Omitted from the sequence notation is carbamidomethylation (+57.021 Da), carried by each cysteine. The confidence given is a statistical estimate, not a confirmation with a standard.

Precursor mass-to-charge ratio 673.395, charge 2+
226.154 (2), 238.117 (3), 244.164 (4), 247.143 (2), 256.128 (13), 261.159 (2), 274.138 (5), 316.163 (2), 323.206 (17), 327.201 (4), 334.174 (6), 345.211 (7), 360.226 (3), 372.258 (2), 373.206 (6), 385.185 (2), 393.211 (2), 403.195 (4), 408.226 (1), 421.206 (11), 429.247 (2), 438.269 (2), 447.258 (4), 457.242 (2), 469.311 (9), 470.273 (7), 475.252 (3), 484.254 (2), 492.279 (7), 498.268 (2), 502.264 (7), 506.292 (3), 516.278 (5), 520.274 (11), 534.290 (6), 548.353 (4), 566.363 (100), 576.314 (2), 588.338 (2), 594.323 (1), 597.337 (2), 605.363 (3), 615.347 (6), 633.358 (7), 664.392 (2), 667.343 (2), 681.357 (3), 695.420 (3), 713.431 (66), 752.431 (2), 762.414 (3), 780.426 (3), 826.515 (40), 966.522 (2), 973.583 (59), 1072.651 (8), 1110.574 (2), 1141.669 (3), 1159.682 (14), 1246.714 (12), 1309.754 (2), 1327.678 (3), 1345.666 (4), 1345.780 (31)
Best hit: VSSVFIFPPKPK
P(correct): 0.99
Modifications: none | Molecular formula: C67H104N14O15 | Monoisotopic mass: 1344.7806 Da | Bond coverage: 10 of 11 | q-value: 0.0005 | Precursor neutral mass: 1344.775 Da | Cleavage: one end was not made by the enzyme
Fragment assignments:
y2: 244.164
y3: 372.258
y4: 469.311
y5: 566.363
y6: 713.431
y7: 826.515
y8: 973.583
y9: 1072.651
y10: 1159.682
y11: 1246.714
b3: 274.138
b4: 373.206
b5: 520.274
b6: 633.358
b7: 780.426
y2-H2O: 226.154
y10-H2O: 1141.669
b3-H2O: 256.128
b5-H2O: 502.264
b6-H2O: 615.347
b7-H2O: 762.414
a4: 345.211
a5: 492.279
a6: 605.363
a7: 752.431
prec-H2O(2+): 664.392
prec: 1345.780
internal VF: 247.143
internal FI: 261.159
internal SVF-H2O: 316.163
internal PPK: 323.206
internal SVF: 334.174
internal VFI: 360.226
internal FIF: 408.226
internal SSVF: 421.206
internal SVFI: 447.258
internal FPPK: 470.273

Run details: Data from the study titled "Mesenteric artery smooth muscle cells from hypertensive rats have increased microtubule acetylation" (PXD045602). Organism: Rattus norvegicus. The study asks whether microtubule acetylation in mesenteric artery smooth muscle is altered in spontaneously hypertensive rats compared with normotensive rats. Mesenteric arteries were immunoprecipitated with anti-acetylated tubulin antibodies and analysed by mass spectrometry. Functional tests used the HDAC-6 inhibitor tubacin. Mesenteric arteries (100 µg) immunoprecipitated with anti-acetylated tubulin antibodies, eluted, modified FASP, trypsin plus Glu-C digestion, STAGE-tip cleanup; timsTOF Pro LC-MS/MS. Sample details: material: mesenteric artery; extract: anti-acetylated tubulin immunoprecipitation, trypsin and Glu-C digest. Digestion enzyme: trypsin. The mass spectrometer was timsTOF Pro. The software merged each recognised isotope cluster into one peak at charge 1.